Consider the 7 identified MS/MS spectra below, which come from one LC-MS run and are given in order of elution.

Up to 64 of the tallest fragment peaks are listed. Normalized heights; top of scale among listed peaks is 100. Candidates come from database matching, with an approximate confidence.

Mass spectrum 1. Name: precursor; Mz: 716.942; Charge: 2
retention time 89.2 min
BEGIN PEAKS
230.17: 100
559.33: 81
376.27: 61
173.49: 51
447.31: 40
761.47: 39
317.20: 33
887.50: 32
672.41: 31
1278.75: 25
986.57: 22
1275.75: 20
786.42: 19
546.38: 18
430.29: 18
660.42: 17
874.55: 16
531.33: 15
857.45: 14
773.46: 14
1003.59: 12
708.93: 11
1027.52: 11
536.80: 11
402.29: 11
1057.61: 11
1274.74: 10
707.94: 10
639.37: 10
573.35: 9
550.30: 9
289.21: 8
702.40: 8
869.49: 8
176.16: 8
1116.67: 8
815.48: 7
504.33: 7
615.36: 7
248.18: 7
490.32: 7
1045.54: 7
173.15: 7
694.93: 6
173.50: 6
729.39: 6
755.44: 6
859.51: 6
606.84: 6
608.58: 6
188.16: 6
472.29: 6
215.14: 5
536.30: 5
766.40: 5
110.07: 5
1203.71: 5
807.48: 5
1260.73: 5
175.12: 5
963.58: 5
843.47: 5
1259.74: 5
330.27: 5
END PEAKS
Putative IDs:
#1 (+229.16)-SLEITNVAK(+229.16) [0.99]
Explained peaks:
- IT internal, 215.14
- intact tag, 230.17
- a1, 289.21
- b1, 317.20
- y1, 376.27
- a2, 402.29
- b2, 430.29
- y2, 447.31
- a3, 531.33
- y3, 546.38
- b3, 559.33
- y4, 660.42
- b4, 672.41
- parent-H2O++, 707.94
- b5-H2O, 755.44
- y5, 761.47
- b5, 773.46
- a6, 859.51
- b6-H2O, 869.49
- y6, 874.55
- b6, 887.50
- b7, 986.57
- y7, 1003.59
- b8, 1057.61
- y8, 1116.67
Probable co-eluting peptide: (+229.16)-LEEAGGATSVQIEM(+15.99)NK(+229.16) [z=3] - b2 472.29, y2 490.32, y4 766.40, b6 786.42, b7 857.45, b9 1045.54

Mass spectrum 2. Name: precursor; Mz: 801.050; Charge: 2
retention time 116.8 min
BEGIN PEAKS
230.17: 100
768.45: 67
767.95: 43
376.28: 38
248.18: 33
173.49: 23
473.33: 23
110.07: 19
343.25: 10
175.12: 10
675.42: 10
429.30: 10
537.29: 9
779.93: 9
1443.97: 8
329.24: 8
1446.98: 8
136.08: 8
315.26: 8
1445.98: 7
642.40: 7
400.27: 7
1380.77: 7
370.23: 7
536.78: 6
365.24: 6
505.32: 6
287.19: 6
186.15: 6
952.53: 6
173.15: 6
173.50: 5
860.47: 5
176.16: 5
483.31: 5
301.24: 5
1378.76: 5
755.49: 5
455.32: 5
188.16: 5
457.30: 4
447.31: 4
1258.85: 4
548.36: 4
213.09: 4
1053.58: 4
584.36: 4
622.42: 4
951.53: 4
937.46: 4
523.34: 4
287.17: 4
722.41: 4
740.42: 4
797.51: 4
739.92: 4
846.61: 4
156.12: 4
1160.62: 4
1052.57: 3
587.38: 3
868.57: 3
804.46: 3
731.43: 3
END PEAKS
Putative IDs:
#1 (+229.16)-IGLEIIK(+229.16)K(+229.16) [0.90]
Explained peaks:
- intact tag, 230.17
- a1, 315.26
- b1, 343.25
- y1, 376.28
- b2, 400.27
- b4, 642.40
- b5, 755.49
- y3, 846.61
- b6, 868.57
- y7, 1258.85

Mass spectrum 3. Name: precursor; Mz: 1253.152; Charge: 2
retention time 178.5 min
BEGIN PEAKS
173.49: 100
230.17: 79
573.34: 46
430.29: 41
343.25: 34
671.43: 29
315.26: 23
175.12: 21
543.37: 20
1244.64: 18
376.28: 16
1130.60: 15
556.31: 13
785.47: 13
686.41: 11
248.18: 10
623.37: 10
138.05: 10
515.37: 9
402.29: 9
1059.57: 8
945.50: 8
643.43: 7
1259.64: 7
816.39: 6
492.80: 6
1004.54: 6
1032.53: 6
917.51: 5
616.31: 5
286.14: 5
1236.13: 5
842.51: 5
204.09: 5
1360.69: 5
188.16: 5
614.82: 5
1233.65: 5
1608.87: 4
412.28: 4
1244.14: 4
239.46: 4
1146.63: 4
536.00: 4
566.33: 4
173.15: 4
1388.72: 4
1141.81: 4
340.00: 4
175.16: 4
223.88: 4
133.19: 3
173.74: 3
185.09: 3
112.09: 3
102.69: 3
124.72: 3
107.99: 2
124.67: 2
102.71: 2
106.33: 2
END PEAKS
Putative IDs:
#1 (+229.16)-LSLQNC(+57.02)SLTEAGC(+57.02)GVLPSTLR [0.99]
Explained peaks:
- immonium R-NH3, 112.09
- y1, 175.12
- PS internal, 185.09
- intact tag, 230.17
- PST internal, 286.14
- a1, 315.26
- b1, 343.25
- a2, 402.29
- b2-H2O, 412.28
- b2, 430.29
- a3, 515.37
- b3, 543.37
- y5-NH3, 556.31
- y5, 573.34
- a4, 643.43
- b4, 671.43
- y6, 686.41
- b5, 785.47
- y8, 842.51
- a6, 917.51
- b6, 945.50
- a7, 1004.54
- b7, 1032.53
- y10, 1059.57
- y11, 1130.60
- parent-H2O++, 1244.14
- parent-NH3++, 1244.64
- y12, 1259.64
- y13, 1360.69

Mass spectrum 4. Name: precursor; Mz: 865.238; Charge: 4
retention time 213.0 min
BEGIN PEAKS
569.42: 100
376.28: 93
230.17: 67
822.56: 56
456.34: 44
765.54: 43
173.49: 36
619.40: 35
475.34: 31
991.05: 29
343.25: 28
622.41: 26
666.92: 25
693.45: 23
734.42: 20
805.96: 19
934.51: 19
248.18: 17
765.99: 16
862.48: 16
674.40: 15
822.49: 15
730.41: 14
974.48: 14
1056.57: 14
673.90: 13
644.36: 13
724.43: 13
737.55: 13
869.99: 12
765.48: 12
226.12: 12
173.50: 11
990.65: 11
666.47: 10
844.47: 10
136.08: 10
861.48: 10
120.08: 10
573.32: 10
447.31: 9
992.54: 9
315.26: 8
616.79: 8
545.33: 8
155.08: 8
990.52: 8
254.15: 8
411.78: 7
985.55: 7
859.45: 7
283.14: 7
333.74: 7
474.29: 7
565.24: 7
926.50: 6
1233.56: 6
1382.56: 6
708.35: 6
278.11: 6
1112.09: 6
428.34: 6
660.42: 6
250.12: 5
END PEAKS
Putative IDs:
#1 (+229.16)-LILPVGPAGGNQMLEQYDK(+229.16)LQDGSVK(+229.16) [0.99]
Explained peaks:
- immonium Y, 136.08
- GP internal, 155.08
- GPA internal, 226.12
- intact tag, 230.17
- PVG internal, 254.15
- GPAG internal, 283.14
- a1, 315.26
- b1, 343.25
- y1, 376.28
- a2, 428.34
- b2, 456.34
- y2, 475.34
- b3, 569.42
- y4, 619.40
- b4, 666.47
- y8++, 666.92
- y9++, 724.43
- y5, 734.42
- a5, 737.55
- b5, 765.54
- y10++, 805.96
- b6, 822.56
- y6-H2O, 844.47
- y11-NH3++, 861.48
- y6, 862.48
- y11++, 869.99
- y12++, 934.51
- b8, 990.65
- y13++, 991.05
- y14++, 1056.57
- y15-NH3++, 1112.09

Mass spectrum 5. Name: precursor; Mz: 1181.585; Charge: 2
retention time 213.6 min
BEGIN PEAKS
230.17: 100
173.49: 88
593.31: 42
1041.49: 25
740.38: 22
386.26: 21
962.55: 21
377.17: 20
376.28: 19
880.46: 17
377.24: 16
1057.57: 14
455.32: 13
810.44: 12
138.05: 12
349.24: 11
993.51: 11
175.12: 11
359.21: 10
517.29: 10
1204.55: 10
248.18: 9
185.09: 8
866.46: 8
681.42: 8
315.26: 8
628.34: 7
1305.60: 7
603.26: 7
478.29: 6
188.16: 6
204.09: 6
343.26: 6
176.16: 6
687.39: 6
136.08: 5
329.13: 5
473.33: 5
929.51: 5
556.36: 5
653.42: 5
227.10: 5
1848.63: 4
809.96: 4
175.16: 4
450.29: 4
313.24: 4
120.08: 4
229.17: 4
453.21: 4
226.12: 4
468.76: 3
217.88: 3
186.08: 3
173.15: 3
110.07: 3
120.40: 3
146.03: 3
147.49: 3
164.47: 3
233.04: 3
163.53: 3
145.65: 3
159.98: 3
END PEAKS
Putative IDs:
#1 (+229.16)-FTDFWDYTPK(+229.16)PEPSSS [0.99]
Explained peaks:
- immonium F, 120.08
- immonium Y, 136.08
- intact tag, 230.17
- a1, 349.24
- y4, 377.17
- b1, 377.24
- a2, 450.29
- b2, 478.29
- TPK(+229.16) internal, 556.36
- b3, 593.31
- y6, 603.26
- TPK(+229.16)P internal, 653.42
- b4, 740.38
- b10++, 880.46
- b12++, 993.51
- b6, 1041.49
- y8, 1057.57
- b7, 1204.55
- b8, 1305.60

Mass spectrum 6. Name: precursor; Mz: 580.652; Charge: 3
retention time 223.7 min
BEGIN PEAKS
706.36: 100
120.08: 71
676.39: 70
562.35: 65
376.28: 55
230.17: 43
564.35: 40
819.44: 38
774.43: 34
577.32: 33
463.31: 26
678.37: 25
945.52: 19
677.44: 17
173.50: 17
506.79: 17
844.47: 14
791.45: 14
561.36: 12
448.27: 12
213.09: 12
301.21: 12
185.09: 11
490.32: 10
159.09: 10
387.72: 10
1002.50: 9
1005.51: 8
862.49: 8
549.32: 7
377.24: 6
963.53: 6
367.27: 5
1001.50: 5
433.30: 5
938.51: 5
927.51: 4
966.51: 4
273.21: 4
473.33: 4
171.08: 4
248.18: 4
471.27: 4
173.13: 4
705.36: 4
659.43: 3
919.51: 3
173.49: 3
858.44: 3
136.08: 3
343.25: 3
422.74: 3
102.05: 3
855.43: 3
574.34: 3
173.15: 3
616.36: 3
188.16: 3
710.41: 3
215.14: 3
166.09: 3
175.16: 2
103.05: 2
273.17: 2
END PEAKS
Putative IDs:
#1 (+229.16)-AFEELFPDWK(+229.16) [0.99]
Explained peaks:
- immonium E, 102.05
- immonium F, 120.08
- immonium W, 159.09
- PD-CO internal, 185.09
- PD internal, 213.09
- intact tag, 230.17
- y2-NH3++, 273.17
- a1, 273.21
- b1, 301.21
- y1, 376.28
- y4++, 387.72
- b2, 448.27
- a3, 549.32
- y2, 562.35
- b3, 577.32
- b4, 706.36
- y4, 774.43
- a5, 791.45
- b5, 819.44
- a6, 938.51
- b6, 966.51

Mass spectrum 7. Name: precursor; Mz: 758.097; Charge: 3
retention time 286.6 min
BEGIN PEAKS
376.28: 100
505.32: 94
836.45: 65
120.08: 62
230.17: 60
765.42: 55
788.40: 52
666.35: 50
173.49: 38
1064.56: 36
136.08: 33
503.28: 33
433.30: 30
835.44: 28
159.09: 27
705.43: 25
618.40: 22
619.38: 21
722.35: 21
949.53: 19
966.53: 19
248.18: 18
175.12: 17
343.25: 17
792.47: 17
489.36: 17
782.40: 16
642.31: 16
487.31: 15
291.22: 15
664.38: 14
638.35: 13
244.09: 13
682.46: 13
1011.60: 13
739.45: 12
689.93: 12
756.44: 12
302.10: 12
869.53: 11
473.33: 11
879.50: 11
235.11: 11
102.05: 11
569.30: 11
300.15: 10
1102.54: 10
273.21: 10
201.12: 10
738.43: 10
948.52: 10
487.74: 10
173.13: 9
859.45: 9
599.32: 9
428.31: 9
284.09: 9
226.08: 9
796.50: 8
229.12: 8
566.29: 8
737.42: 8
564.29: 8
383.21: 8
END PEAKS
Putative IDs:
#1 (+229.16)-FESEILEAISQNPVVIVR [0.90]
Explained peaks:
- immonium E, 102.05
- immonium F, 120.08
- y1, 175.12
- intact tag, 230.17
- y6, 682.46
- b4, 722.35
- y7, 796.50
- b5, 835.44
- b6, 948.52
- y9, 1011.60

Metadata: The sample analysed here came from Sus scrofa domesticus. The study asks how low cumulative doses of doxorubicin affect the myocardium of pigs with pre-existing left ventricular pressure overload from aortic banding. Sixteen pigs were split into control, doxorubicin, banding and banding plus doxorubicin groups, and the heart tissue was analysed by TMT10plex quantitative proteomics, with groups mixed within each multiplex run. Recorded for this sample: strain: Large White; material: myocardial tissue. The digesting enzyme was trypsin. MS2 spectra: HCD, acquired on Orbitrap Fusion.